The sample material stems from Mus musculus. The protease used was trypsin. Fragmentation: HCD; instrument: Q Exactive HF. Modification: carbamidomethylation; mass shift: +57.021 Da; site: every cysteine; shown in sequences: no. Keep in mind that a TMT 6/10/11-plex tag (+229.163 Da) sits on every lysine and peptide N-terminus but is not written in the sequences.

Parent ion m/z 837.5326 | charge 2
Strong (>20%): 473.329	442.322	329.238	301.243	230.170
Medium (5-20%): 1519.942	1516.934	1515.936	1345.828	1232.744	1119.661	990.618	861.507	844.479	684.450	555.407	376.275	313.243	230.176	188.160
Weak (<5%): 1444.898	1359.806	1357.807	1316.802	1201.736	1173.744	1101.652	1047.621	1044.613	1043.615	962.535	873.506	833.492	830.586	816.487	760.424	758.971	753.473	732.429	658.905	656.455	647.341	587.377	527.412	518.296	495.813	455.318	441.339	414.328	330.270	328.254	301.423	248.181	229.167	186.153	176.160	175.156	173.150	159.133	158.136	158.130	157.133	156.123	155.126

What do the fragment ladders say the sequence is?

With a charge of 2+, the precursor at m/z 837.5326 amounts to 1673.051 Da as a neutral molecule.

Series: y; read from: C-terminus; start: water plus a proton (19.018):
y1 376.275: +357.257 = K(+229.16)
y2 473.329: +97.054 = P
y3 830.586: +357.257 = K(+229.16)
y4 990.618: +160.032 = C(+57.02)
y5 1119.661: +129.043 = E
y6 1232.744: +113.083 = L/I
y7 1345.828: +113.084 = L/I
What is left from the last y ion to MH+: 328.23 = V with the terminal +229.16

Take a proton (1.007) as the start and read the b series from the N-terminus:
b1 329.238: +328.231 = V with the terminal +229.16
b2 442.322: +113.084 = L/I
b3 555.407: +113.085 = L/I
b4 684.450: +129.043 = E
b5 844.479: +160.029 = C(+57.02)
b6 1201.736: +357.257 = K(+229.16)
MH+ - H2O - last b ion: 454.31 = a gap that may be K(+229.16) + P (this step gives no order)

We match the spectrum to VIIECKPK, calculated mass 1673.052 Da. Note that the steps do not separate L from I.

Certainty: confident, 99%
Fragment assignments: 230.170 is intact tag, 301.243 is a1, 329.238 is b1, 376.275 is y1, 414.328 is a2, 442.322 is b2, 455.318 is y2-H2O, 473.329 is y2, 495.813 is y4^2+, 518.296 is internal CK, 527.412 is a3, 555.407 is b3, 647.341 is internal ECK, 656.455 is a4, 684.450 is b4, 760.424 is internal IECK, 816.487 is a5, 830.586 is y3, 844.479 is b5, 990.618 is y4, 1101.652 is y5-H2O, 1119.661 is y5, 1173.744 is a6, 1201.736 is b6, 1232.744 is y6, 1345.828 is y7